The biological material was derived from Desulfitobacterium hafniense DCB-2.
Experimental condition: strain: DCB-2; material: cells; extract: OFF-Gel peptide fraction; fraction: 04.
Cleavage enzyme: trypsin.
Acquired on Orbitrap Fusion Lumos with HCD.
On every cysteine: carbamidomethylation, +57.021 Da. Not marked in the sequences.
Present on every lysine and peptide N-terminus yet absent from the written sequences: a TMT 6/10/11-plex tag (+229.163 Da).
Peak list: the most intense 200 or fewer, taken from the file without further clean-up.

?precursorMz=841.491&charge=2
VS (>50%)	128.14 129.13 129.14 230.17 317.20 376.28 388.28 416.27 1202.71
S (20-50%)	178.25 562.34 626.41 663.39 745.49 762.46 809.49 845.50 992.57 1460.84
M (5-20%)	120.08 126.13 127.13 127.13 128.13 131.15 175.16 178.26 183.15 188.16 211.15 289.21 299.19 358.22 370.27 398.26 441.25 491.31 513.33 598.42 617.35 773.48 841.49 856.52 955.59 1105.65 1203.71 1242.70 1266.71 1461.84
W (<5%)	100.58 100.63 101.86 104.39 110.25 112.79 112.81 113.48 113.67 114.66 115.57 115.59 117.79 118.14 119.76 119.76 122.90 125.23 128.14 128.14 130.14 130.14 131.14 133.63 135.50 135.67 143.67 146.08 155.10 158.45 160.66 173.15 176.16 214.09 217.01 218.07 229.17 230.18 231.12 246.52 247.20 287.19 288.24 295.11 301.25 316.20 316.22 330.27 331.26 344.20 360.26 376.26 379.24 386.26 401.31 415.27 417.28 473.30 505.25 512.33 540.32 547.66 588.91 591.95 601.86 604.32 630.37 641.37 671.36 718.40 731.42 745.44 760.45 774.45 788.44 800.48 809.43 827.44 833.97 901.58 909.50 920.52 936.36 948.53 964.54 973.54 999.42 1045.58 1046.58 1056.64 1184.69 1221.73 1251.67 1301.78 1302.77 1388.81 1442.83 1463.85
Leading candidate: SVPLFM(+15.99)VTADK
Match probability: 0.99
Formula: C71[13C]8H130N14[15N]2O21S | Explained intensity: 80% | Cleavages seen: 10 of 10 | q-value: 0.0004 | Protein: Methyltransferase type 11 (Dhaf_0334, B8G0Y2) | Protein positions: 240-250 | Organism: Desulfitobacterium hafniense | Neutral mass: 1680.967 Da | Residues whose order the peaks leave open: none
Peaks accounted for: 120.08 -> Imm-F; 126.13 -> reporter; 127.13 -> reporter; 127.13 -> reporter; 128.13 -> reporter; 128.14 -> reporter; 128.14 -> reporter; 128.14 -> reporter; 129.13 -> reporter; 129.14 -> reporter; 130.14 -> reporter; 130.14 -> reporter; 131.14 -> reporter; 131.15 -> reporter; 183.15 -> internal PL-CO; 211.15 -> internal PL; 230.17 -> cleaved tag; 289.21 -> a(1); 295.11 -> internal FM(+15.99); 317.20 -> b(1); 358.22 -> internal PLF; 376.28 -> y(1); 388.28 -> a(2); 398.26 -> b(2)-H2O; 416.27 -> b(2); 417.28 -> b(2) iso1; 473.30 -> y(2)-H2O; 491.31 -> y(2); 505.25 -> internal PLFM(+15.99); 513.33 -> b(3); 562.34 -> y(3); 598.42 -> a(4); 604.32 -> internal PLFM(+15.99)V; 626.41 -> b(4); 663.39 -> y(4); 745.44 -> y(5)-NH3; 745.49 -> a(5); 762.46 -> y(5); 773.48 -> b(5); 809.49 -> parent-CH4SO^2+; 841.49 -> parent^2+; 845.50 -> y(6)-CH4SO; 856.52 -> b(6)-CH4SO; 909.50 -> y(6); 920.52 -> b(6); 955.59 -> b(7)-CH4SO; 992.57 -> y(7)-CH4SO; 1056.64 -> b(8)-CH4SO; 1105.65 -> y(8)-CH4SO; 1202.71 -> y(9)-CH4SO; 1203.71 -> y(9)-CH4SO iso1; 1242.70 -> b(10)-CH4SO; 1266.71 -> y(9); 1301.78 -> y(10)-CH4SO; 1302.77 -> y(10)-CH4SO iso1